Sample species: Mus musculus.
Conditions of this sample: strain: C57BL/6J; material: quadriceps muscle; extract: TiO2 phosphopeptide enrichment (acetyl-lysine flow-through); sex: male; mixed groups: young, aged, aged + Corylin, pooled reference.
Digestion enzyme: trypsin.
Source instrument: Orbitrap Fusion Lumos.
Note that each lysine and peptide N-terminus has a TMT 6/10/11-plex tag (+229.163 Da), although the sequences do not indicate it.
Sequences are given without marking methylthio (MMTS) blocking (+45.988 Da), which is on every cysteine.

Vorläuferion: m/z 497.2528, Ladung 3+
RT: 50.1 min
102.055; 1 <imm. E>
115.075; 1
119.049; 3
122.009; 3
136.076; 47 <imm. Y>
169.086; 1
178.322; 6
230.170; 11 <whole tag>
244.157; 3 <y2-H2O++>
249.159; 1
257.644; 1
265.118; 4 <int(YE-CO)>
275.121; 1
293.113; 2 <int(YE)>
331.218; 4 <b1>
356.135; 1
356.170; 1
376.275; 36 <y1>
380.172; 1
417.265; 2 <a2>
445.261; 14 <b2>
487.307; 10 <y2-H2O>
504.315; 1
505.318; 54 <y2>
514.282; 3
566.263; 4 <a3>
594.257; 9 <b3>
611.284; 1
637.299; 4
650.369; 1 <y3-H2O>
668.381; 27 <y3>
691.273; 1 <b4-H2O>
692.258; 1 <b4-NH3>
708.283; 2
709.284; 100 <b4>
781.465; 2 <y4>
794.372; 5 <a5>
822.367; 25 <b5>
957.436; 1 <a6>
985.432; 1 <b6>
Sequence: TNCDLYEK (0.99)
PTMs: only the fixed ones | Chemical formula: C58[13C]8H106N12[15N]2O20S2 | Monoisotopic mass: 1488.7358 Da | Precursor mass error: +0.5 ppm | Explained intensity: 92% | Backbone bonds with an ion: 7 of 7 | Measured neutral mass: 1488.737 Da | Order not shown by the fragments: none